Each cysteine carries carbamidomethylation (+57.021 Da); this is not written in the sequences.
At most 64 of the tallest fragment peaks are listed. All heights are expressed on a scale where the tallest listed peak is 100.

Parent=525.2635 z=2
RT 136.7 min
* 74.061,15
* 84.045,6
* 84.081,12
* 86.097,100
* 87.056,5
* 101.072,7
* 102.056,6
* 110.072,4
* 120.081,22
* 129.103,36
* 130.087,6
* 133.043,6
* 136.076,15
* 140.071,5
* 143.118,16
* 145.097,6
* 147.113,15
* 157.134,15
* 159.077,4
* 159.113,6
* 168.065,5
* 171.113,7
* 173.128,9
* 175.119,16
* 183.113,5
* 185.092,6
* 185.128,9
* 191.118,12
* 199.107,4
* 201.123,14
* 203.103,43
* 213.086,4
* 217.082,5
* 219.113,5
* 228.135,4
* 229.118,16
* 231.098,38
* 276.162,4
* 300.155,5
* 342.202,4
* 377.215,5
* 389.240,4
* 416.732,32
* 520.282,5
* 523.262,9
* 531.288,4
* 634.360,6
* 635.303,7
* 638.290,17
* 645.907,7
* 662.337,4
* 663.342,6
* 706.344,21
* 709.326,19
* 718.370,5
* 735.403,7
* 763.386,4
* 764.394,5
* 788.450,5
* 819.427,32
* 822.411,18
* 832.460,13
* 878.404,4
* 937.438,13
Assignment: TELADMLEK
Confidence in the match: high, 99%
Formula: C44H76N10O17S
Calculated mass: 1048.5111 Da
Intensity explained: 46%
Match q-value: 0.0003
Precursor neutral mass: 1048.512 Da
Annotated peaks: imm(L/I) (86.097), a2 (203.103), b2 (231.098), y1-H2O (129.103), y7 (819.427), y6 (706.344), a1 (74.061), y1 (147.113), imm(K-NH3) (84.081), y5 (635.303), y1-NH3 (130.087), imm(E-H2O) (84.045), imm(E) (102.056), y4 (520.282), internal LAD (300.155), b2-H2O (213.086), y3 (389.240)
Probably mixed in: IDLADFNSR (2+), giving y1 (175.119), b2 (229.118), b3 (342.202), y4 (523.262), y5 (638.290), y6 (709.326), y7 (822.411), y8 (937.438)

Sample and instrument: Recorded for this sample: organism: Synechococcus; treatment: cyanophage infection. The sample was digested using trypsin. Spectra were acquired by HCD fragmentation; the instrument was Q Exactive.